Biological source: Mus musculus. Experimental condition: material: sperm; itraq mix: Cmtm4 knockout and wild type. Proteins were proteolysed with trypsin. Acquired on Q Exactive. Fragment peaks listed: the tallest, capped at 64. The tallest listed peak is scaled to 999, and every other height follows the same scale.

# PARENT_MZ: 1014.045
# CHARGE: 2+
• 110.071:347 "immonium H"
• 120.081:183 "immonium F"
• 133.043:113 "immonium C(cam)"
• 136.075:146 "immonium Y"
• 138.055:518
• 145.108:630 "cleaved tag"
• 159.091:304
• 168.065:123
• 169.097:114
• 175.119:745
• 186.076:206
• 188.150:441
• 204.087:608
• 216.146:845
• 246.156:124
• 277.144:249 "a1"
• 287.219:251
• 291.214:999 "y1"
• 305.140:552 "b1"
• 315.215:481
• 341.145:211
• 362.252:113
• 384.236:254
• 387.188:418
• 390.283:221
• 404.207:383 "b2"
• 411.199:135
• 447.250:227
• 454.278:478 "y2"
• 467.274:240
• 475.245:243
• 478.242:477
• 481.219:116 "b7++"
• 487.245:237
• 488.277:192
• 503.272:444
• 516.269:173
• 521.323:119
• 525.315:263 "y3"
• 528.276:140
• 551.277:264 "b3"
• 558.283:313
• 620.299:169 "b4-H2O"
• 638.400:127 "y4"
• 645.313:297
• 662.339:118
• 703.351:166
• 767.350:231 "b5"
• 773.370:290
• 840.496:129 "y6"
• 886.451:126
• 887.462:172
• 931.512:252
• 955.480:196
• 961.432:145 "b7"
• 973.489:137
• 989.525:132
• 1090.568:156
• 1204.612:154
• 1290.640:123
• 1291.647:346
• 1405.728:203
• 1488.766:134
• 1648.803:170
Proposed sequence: (itraq4)-C(cam)VFSEHGLLTTLAYK(itraq4)
Certainty: 99%
PTMs: an iTRAQ 4-plex tag on the N-terminus, carbamidomethylation on C1 and an iTRAQ 4-plex tag on K15
Chemical formula: C87[13C]6H147N21[15N]2O25S
Matched intensity: 31%
Protein's organism: Mus musculus
Neutral mass: 2026.075 Da
Residues whose order the peaks leave open: S4-E5, H6-G7